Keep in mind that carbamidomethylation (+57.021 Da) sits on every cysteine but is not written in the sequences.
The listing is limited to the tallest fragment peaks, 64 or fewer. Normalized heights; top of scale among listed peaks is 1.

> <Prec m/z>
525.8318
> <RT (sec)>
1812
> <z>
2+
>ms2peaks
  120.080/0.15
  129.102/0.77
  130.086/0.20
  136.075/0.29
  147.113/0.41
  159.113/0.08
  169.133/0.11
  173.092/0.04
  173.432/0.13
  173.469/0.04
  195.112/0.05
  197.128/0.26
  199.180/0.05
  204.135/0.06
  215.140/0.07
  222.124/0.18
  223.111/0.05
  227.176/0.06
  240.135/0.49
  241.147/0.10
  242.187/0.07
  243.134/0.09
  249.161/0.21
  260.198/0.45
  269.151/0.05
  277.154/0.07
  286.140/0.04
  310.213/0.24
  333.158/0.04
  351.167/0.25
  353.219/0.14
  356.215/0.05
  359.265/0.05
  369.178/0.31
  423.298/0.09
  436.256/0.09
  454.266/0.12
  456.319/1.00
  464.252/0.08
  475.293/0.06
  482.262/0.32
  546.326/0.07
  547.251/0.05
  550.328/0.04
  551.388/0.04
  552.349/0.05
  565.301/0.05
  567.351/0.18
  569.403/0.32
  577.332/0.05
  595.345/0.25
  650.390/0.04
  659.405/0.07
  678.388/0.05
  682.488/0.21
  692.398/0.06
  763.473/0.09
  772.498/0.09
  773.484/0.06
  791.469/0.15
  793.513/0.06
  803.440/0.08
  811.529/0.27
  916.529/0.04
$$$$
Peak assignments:
147.113,y1
260.198,y2
359.265,y3
456.319,y4
569.403,y5
682.488,y6
811.529,y7
240.135,b2
369.178,b3
482.262,b4
595.345,b5
692.398,b6
791.469,b7
129.102,y1-H2O
130.086,y1-NH3
242.187,y2-H2O
793.513,y7-H2O
222.124,b2-H2O
223.111,b2-NH3
351.167,b3-H2O
464.252,b4-H2O
577.332,b5-H2O
454.266,a4
567.351,a5
763.473,a7
169.133,internal PV-CO
197.128,internal PV
199.180,internal LL-CO
215.140,internal EL-CO
227.176,internal LL
243.134,internal EL
310.213,internal LPV
423.298,internal LLPV
Proposed peptide: (pyro)-QKELLPVIK
Estimated confidence: confident
Not ruled out: none
Mods: cyclisation to pyroglutamate on the N-terminus
Elemental formula: C50H87N11O13
Theoretical neutral mass: 1049.6485 Da
Precursor mass error: +0.5 ppm
Share of listed intensity explained: 75%
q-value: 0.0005
Protein match: Putative alanine racemase (HMPREF0397_1525, D5RE90)
Protein positions: 26-34
Organism: Fusobacterium nucleatum
Measured neutral mass: 1049.649 Da

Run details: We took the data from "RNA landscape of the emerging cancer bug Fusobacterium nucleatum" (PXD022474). This sample is of Fusobacterium nucleatum subsp. nucleatum ATCC 23726 origin. Sample conditions: strain: ATCC 23726. Digestion: trypsin. Acquired on Orbitrap Fusion with HCD.